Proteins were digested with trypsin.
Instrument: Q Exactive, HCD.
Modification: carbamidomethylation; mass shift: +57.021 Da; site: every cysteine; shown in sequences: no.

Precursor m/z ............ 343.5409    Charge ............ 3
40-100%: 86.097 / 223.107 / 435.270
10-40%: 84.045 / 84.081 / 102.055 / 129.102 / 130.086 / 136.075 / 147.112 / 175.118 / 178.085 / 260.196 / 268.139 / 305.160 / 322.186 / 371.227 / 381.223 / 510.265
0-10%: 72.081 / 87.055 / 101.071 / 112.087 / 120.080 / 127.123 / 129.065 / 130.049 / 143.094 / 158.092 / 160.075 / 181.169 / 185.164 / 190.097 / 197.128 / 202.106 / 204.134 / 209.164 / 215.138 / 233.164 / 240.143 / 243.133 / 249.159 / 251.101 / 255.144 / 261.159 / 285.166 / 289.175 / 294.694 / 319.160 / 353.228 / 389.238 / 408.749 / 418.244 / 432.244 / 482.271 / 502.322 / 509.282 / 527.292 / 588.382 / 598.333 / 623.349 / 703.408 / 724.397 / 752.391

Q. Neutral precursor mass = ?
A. (m/z − 1.00728) × 3 = 1027.601 Da.

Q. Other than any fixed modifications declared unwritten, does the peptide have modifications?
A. Nope.

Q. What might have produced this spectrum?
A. QRLEIELK (0.99)

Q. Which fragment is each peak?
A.
ion	m/z
imm. L/I	86.097
y1	147.112
imm. K-NH3	84.081
y1-H2O	129.102
y1-NH3	130.086
b2-NH3	268.139
imm. E-H2O	84.045
imm. E	102.055
b4-NH3	510.265
y2	260.196
y3-H2O	371.227
b3-NH3	381.223
b6-NH3	752.391
b4	527.292
b4-H2O	509.282
y3	389.238
b2	285.166
b5-NH3	623.349
b4-H2O 2+	255.144
y4	502.322
imm. R-NH3	112.087
a1	101.071

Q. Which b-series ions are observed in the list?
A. b2 and b4.

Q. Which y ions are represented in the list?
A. y1, y2, y3 and y4.

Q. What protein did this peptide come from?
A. Desmoplakin (Dsp, E9Q557), residues 1301 to 1308.